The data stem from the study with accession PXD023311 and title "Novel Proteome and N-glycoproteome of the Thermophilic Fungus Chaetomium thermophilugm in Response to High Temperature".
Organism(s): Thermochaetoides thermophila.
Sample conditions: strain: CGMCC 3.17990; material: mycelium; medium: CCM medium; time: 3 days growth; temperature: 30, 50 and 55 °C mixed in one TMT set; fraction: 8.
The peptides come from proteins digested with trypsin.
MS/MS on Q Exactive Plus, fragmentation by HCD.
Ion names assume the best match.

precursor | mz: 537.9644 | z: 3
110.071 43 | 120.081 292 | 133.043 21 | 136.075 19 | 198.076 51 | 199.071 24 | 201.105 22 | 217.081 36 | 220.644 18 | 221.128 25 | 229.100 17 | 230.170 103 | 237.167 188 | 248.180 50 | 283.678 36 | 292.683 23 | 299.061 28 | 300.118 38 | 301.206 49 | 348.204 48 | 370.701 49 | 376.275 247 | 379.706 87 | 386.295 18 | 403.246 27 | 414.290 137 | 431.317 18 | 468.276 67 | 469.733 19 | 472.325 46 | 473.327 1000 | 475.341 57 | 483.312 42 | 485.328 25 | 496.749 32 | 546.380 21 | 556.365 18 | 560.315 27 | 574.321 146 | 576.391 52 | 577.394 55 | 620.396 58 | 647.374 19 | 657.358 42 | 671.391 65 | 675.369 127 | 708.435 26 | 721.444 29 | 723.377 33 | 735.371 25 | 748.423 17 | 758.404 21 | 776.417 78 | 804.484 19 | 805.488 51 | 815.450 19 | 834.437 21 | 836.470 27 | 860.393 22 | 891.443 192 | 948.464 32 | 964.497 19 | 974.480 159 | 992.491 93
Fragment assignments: 376.275 -> y1 +K[TMT6plex]; 473.327 -> y2 +P; 237.167 -> y2^2; 620.396 -> y3 +F; 721.444 -> y4 +T; 836.470 -> y5 +D; 301.206 -> b1 +[TMT6plex]-A; 414.290 -> b2 +I; 574.321 -> b3 +C[Carbamidomethyl]; 675.369 -> b4 +T; 776.417 -> b5 +T; 891.443 -> b6 +D; 992.491 -> b7 +T; 657.358 -> b4-H2O; 758.404 -> b5-H2O; 974.480 -> b7-H2O; 386.295 -> a2; 647.374 -> a4; 748.423 -> a5; 964.497 -> a7; 199.071 -> int. TD-H2O; 217.081 -> int. TD; 120.081 -> imm. F; 133.043 -> imm. C(cam); 230.170 -> tag ion
Best hit: [TMT6plex]-AIC[Carbamidomethyl]TTDTFPK[TMT6plex]
Certainty: secure
PTMs: a TMT 6/10/11-plex tag on the N-terminus, carbamidomethylation on C3 and a TMT 6/10/11-plex tag on K10
Molecular formula: C66[13C]8H120N14[15N]2O21S
Calculated mass: 1610.8744 Da
Precursor error: -1.9 ppm
Share of listed intensity explained: 70%
Cleavages seen: 9 of 9
Species: Chaetomium thermophilum